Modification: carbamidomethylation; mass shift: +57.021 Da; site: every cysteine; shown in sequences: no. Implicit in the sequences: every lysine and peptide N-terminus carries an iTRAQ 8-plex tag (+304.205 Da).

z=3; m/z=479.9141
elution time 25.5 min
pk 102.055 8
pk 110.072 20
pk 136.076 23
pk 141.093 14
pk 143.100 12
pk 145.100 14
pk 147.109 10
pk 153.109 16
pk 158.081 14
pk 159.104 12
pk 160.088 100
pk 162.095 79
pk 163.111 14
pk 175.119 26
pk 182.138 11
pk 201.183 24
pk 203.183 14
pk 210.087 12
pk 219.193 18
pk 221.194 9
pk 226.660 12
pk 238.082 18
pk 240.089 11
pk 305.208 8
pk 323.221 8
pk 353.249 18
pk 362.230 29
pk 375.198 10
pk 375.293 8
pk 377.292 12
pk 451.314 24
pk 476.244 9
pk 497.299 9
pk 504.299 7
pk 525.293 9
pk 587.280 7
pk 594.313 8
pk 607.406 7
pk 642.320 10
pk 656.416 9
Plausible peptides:
1. CATITPDEAR [medium, 75%]
2. GYSFTTTAER selected as M+1 [very low, 10%]
3. none of these [very low, 15%]
More than one peptide fits the precursor and some of the fragments.
Precursor neutral mass: 1436.720 Da
Interpreted peaks (top candidate): 175.12 = y1+; 375.20 = y3+; 102.06 = immonium E; 587.28 = y5+

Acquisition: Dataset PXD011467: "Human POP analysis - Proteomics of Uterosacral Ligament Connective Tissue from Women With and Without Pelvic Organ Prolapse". The sample originates from Homo sapiens. Sample conditions: material: uterosacral ligament connective tissue. The sample was digested using trypsin. Spectra from Q Exactive.